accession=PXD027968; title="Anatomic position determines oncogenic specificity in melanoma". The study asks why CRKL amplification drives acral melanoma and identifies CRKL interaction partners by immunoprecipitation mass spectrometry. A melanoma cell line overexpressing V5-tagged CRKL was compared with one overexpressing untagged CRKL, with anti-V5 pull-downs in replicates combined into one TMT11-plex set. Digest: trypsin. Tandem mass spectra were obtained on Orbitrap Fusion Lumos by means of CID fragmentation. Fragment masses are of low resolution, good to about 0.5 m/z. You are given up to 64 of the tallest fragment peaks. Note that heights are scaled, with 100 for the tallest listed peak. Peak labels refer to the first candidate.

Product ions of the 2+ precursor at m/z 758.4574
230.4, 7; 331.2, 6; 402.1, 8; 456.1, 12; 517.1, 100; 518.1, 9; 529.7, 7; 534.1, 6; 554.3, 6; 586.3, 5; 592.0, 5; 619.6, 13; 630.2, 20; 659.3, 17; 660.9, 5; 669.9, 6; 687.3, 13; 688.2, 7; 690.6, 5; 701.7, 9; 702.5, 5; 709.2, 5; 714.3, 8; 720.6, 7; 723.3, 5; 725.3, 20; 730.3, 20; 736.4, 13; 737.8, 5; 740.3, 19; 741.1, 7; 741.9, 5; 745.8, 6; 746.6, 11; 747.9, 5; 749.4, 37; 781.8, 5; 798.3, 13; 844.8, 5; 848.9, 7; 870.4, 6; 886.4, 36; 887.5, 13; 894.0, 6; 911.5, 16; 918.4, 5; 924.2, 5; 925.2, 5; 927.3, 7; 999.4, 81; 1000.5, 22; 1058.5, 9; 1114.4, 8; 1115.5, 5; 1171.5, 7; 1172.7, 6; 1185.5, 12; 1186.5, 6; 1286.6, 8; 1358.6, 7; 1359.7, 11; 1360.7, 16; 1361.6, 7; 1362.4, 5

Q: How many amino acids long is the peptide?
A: Its length is 12 residues.

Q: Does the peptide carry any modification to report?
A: Yes, it carries a TMT 6/10/11-plex tag on the N-terminus.

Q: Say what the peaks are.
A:
* 886.4 = y8
* 999.4 = y9
* 1114.4 = y10
* 1185.5 = y11
* 331.2 = b1
* 402.1 = b2
* 517.1 = b3
* 630.2 = b4
* 798.3 = b6
* 911.5 = b7
* 1058.5 = b8
* 1171.5 = b9
* 709.2 = b5-18
* 749.4 = parent-18^2+
* 518.1 = b3 isotope
* 887.5 = y8 isotope
* 1000.5 = y9 isotope
* 1115.5 = y10 isotope
* 1172.7 = b9 isotope
* 1186.5 = y11 isotope

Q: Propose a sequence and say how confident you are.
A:
* [TMT6plex]-TADIPALFLLGR - 0.99

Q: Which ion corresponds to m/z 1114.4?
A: Ion y10 is the peak at m/z 1114.4: the last 10 residues (DIPALFLLGR), charge 1+.

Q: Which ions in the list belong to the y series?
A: y8, y9, y10 and y11.

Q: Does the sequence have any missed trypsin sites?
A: Missed cleavages: none.